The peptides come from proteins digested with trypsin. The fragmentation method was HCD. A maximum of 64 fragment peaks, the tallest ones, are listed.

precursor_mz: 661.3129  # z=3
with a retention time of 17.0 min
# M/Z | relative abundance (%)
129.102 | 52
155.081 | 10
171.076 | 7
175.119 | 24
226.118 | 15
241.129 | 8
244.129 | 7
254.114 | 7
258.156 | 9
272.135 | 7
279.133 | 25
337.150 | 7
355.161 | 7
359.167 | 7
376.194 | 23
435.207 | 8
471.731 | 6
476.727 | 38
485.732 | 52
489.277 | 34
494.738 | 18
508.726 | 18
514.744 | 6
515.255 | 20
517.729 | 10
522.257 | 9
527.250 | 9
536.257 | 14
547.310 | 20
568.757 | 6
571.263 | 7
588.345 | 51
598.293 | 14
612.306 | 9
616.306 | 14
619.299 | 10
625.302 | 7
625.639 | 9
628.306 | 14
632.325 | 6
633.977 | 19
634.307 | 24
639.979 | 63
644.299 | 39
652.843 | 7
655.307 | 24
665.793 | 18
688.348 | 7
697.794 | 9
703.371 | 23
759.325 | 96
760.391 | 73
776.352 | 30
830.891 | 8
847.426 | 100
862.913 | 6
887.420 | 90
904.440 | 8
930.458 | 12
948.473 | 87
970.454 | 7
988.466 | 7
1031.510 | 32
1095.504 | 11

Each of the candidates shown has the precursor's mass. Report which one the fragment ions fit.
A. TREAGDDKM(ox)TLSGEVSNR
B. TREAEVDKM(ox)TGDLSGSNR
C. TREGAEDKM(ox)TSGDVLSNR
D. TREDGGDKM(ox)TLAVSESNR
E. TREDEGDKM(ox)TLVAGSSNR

Answer C: TREGAEDKM(ox)TSGDVLSNR.

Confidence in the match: 99%
Peak annotations: y8 = 847.426, b7 = 759.325, b8 = 887.420, y9 = 948.473, y7 = 760.391, prec-CH4SO^3+ = 639.979, y5 = 588.345, b6 = 644.299, y4 = 489.277, y10-CH4SO = 1031.510, prec-H2O^3+ = 655.307, y1 = 175.119, y3 = 376.194, y6 = 703.371, b5 = 515.255, b9-H2O^2+ = 508.726, a6 = 616.306, y9-H2O = 930.458, y10 = 1095.504, b9^2+ = 517.729, b2 = 258.156, b13^2+ = 697.794, y11^2+ = 612.306, b2-NH3 = 241.129, b8-H2O^2+ = 435.207, b9-CH4SO = 970.454, y2-NH3 = 272.135, y3-NH3 = 359.167, int. DK = 244.129